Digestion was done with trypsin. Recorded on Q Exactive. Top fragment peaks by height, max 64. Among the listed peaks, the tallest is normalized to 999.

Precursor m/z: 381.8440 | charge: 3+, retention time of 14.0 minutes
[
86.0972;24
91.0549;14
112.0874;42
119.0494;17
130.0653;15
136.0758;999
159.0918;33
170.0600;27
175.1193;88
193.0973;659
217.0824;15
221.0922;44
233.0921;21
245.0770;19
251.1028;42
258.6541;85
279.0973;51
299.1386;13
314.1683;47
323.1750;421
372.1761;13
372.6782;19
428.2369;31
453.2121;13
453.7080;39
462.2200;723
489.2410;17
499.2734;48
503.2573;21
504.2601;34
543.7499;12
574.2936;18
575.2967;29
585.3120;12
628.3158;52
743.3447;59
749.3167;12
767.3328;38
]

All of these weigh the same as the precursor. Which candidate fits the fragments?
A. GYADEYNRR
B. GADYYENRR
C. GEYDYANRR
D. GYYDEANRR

Choose D, GYYDEANRR. The b and y ions that match come to 4 for A, 2 for B, 3 for C and 6 for D.

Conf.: high, 99%
Annotation: [(112.0874, "immonium R-NH3"), (136.0758, "immonium Y"), (175.1193, "y1+"), (193.0973, "a2+"), (217.0824, "int DE-CO"), (221.0922, "b2+"), (245.0770, "int DE"), (251.1028, "int YD-CO"), (258.6541, "y4++"), (279.0973, "int YD"), (314.1683, "y5-H2O++"), (323.1750, "y5++"), (372.1761, "y6-NH3++"), (428.2369, "y3-NH3+"), (453.2121, "y7-H2O++"), (453.7080, "y7-NH3++"), (462.2200, "y7++"), (499.2734, "y4-NH3+"), (543.7499, "y8++"), (628.3158, "y5-NH3+"), (743.3447, "y6-NH3+")]